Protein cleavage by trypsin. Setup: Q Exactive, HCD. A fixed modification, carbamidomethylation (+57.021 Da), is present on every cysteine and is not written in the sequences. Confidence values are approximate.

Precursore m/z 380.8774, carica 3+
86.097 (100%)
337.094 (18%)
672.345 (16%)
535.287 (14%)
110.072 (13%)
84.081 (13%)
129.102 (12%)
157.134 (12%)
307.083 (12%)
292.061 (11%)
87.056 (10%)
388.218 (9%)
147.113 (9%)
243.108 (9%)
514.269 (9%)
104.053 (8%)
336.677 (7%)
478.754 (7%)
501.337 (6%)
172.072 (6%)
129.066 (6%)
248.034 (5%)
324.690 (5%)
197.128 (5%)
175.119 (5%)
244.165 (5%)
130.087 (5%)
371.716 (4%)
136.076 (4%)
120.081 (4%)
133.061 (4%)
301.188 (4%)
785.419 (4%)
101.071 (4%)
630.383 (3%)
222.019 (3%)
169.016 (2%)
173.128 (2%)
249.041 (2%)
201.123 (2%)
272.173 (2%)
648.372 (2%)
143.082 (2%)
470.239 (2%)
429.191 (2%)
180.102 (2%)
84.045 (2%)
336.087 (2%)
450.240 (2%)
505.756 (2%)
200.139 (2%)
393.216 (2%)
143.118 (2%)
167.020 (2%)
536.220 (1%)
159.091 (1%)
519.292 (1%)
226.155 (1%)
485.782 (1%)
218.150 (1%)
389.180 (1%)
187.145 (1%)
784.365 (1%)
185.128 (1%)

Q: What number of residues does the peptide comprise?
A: Peptide length = 11 residues.

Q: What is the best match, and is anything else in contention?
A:
1. LAGNLHFSGPK (0.99)

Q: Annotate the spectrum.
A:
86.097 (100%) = imm(L/I)
337.094 (18%) = ?
672.345 (16%) = y6
535.287 (14%) = y5
110.072 (13%) = imm(H)
84.081 (13%) = imm(K-NH3)
129.102 (12%) = y1-H2O
157.134 (12%) = a2
307.083 (12%) = ?
292.061 (11%) = ?
87.056 (10%) = imm(N)
388.218 (9%) = y4
147.113 (9%) = y1
243.108 (9%) = internal AGN
514.269 (9%) = y10^2
104.053 (8%) = ?
336.677 (7%) = y6^2
478.754 (7%) = y9^2
501.337 (6%) = ?
172.072 (6%) = internal GN
129.066 (6%) = internal AG
248.034 (5%) = ?
324.690 (5%) = ?
197.128 (5%) = ?
175.119 (5%) = ?
244.165 (5%) = y2
130.087 (5%) = y1-NH3
371.716 (4%) = ?
136.076 (4%) = ?
120.081 (4%) = imm(F)
133.061 (4%) = ?
301.188 (4%) = y3
785.419 (4%) = ?
101.071 (4%) = internal AG-CO
630.383 (3%) = ?
222.019 (3%) = ?
169.016 (2%) = ?
173.128 (2%) = ?
249.041 (2%) = ?
201.123 (2%) = ?
272.173 (2%) = ?
648.372 (2%) = ?
143.082 (2%) = ?
470.239 (2%) = y9-NH3^2
429.191 (2%) = internal HFSG
180.102 (2%) = ?
84.045 (2%) = ?
336.087 (2%) = ?
450.240 (2%) = y8^2
505.756 (2%) = y10-NH3^2
200.139 (2%) = ?
393.216 (2%) = y7^2
143.118 (2%) = ?
167.020 (2%) = ?
536.220 (1%) = ?
159.091 (1%) = ?
519.292 (1%) = ?
226.155 (1%) = y2-H2O
485.782 (1%) = ?
218.150 (1%) = ?
389.180 (1%) = internal FSGP
187.145 (1%) = ?
784.365 (1%) = ?
185.128 (1%) = b2

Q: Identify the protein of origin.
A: AHNAK nucleoprotein (Ahnak, E9Q616), residues 5386 to 5396.

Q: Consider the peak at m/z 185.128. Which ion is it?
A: The signal at m/z 185.128 is annotated b2: the first 2 residues (LA), charge 1+.